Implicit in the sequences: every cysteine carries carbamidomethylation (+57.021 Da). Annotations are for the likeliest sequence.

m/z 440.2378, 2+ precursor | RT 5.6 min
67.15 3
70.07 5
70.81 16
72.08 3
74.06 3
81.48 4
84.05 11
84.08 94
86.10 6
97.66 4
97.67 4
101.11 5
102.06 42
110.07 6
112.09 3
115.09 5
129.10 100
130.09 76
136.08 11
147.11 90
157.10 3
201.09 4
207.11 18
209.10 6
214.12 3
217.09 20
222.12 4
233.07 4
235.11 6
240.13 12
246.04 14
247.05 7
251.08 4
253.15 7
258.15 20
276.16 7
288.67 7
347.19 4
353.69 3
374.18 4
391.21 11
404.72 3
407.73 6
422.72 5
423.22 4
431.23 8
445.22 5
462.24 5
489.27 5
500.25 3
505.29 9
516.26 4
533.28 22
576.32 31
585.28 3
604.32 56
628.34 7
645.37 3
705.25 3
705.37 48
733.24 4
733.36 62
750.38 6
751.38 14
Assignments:
  147.11 y(1) +K
  276.16 y(2) +E
  347.19 y(3) +A
  489.27 y(5) +AA
  645.37 y(6) +R
  404.72 y(7)^2 +Y
  235.11 b(2) +AY
  391.21 b(3) +R
  462.24 b(4) +A
  533.28 b(5) +A
  604.32 b(6) +A
  733.36 b(7) +E
  129.10 y(1)-H2O
  130.09 y(1)-NH3
  258.15 y(2)-H2O
  628.34 y(6)-NH3
  374.18 b(3)-NH3
  445.22 b(4)-NH3
  516.26 b(5)-NH3
  207.11 a(2)
  505.29 a(5)
  576.32 a(6)
  705.37 a(7)
  431.23 precursor-H2O^2
  201.09 internal-AE
  214.12 internal-AAA
  84.05 E-H2O immonium
  84.08 K-NH3 immonium
  101.11 K immonium
  102.06 E immonium
  112.09 R-NH3 immonium
  136.08 Y immonium
Candidate: AYRAAAEK (secure)
Mods: none | Mass error: +0.0 ppm | Matched intensity: 80% | Backbone bonds with an ion: 7 of 7 | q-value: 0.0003

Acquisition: Calculus (<10 mg) decalcified with EDTA (Tryps-IN protocol); EDTA supernatant and washed pellet fractions digested with trypsin and Lys-C, C18 StageTip cleanup; LC-MS/MS on Orbitrap Q Exactive Plus. Recorded for this sample: organism: Homo sapiens; material: dental calculus (archaeological). Digest: trypsin. Spectra were acquired by HCD fragmentation; the instrument was Q Exactive Plus.